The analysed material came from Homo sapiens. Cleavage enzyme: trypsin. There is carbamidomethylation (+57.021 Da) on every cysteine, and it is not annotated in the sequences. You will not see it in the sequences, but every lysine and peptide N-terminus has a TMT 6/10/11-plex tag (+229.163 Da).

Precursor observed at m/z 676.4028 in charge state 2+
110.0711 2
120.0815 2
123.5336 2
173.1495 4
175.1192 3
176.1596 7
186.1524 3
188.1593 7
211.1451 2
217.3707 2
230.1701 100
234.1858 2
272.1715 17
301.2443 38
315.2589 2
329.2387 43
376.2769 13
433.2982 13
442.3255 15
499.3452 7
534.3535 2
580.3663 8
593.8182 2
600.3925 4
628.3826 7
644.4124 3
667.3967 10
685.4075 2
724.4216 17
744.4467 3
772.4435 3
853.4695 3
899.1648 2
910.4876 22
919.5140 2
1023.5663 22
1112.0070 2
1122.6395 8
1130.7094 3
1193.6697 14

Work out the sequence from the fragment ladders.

The neutral mass calculated from the precursor m/z 676.4028 and charge 2+ is 1350.791 Da.

y ladder, starting at 19.018 for water plus a proton, read from the C-terminus:
y1 376.2769: +357.2591 = K(+229.16)
y2 433.2982: +57.0213 = G
y3 580.3663: +147.0681 = F
y4 667.3967: +87.0304 = S
y5 724.4216: +57.0249 = G
y6 853.4695: +129.0479 = tentatively E
y7 910.4876: +57.0181 = G
y8 1023.5663: +113.0787 = L/I
From the end of the y ladder to the whole peptide (MH+): 328.23 = V with the terminal +229.16

b series (read from the N-terminus; start 1.007, a proton):
b1 329.2387: +328.2314 = V with the terminal +229.16
b2 442.3255: +113.0868 = L/I
b3 499.3452: +57.0197 = G
b4 628.3826: +129.0374 = tentatively E
b5 685.4075: +57.0249 = G
b6 772.4435: +87.0360 = S
b7 919.5140: +147.0705 = F
Final b -> MH+ less water: 414.27 = tentatively G + K(+229.16), order unknown

From these steps alone: VLG{129.0374}GSFGK. L is written for L/I.

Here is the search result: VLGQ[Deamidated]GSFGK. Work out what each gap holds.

Gap 129.0374 -> Q[Deamidated] (129.043)
Total: 1350.791 Da calculated, 1350.791 Da from the precursor.

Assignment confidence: 99%
Assigned peaks: 120.08 is imm. F; 230.17 is whole tag; 301.24 is a1; 329.24 is b1; 376.28 is y1; 433.30 is y2; 442.33 is b2; 499.35 is b3; 580.37 is y3; 600.39 is a4; 628.38 is b4; 667.40 is y4; 685.41 is b5; 724.42 is y5; 744.45 is a6; 772.44 is b6; 853.47 is y6; 910.49 is y7; 919.51 is b7; 1023.57 is y8